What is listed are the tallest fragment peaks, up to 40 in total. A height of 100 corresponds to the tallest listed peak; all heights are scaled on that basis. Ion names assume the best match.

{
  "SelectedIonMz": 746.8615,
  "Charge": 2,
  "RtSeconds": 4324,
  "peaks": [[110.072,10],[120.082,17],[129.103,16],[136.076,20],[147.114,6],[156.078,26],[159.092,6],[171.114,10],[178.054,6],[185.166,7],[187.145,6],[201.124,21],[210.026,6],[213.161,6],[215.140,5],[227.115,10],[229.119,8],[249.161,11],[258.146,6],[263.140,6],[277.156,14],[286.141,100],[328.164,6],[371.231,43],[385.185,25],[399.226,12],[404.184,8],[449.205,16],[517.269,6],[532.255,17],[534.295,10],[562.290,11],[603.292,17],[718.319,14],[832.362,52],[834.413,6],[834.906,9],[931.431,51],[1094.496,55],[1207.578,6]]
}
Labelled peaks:
mz,ion
156.078,y1
227.115,y2
328.164,y3
385.185,y4
532.255,y5
603.292,y6
718.319,y7
832.362,y8
931.431,y9
1094.496,y10
1207.578,y11
171.114,b2
286.141,b3
399.226,b4
562.290,b5
258.146,a3
371.231,a4
534.295,a5
201.124,int(DI-CO)
229.119,int(DI)
249.161,int(IY-CO)
263.140,int(YV)
277.156,int(IY)
449.205,int(GDIY)
110.072,imm. H
120.082,imm. F
136.076,imm. Y
Rank 1: LGDIYVNDAFGTAH
P(correct): 0.99
Not ruled out: none
Theoretical neutral mass: 1491.6994 Da
Precursor error: +6.1 ppm
Intensity explained: 86%
Bonds covered: 12 of 13
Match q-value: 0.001
Neutral mass: 1491.708 Da
Cleavage: one end was not made by the enzyme
Order taken from the database: L1-G2

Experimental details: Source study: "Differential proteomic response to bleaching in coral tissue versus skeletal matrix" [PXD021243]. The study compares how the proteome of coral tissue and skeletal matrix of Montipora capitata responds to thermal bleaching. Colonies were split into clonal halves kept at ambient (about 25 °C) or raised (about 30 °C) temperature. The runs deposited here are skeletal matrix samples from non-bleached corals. The sample: organism: Montipora capitata; material: skeletal matrix; treatment: non-bleached. Protein digestion was performed with trypsin. Spectra from Q Exactive, fragmentation method HCD.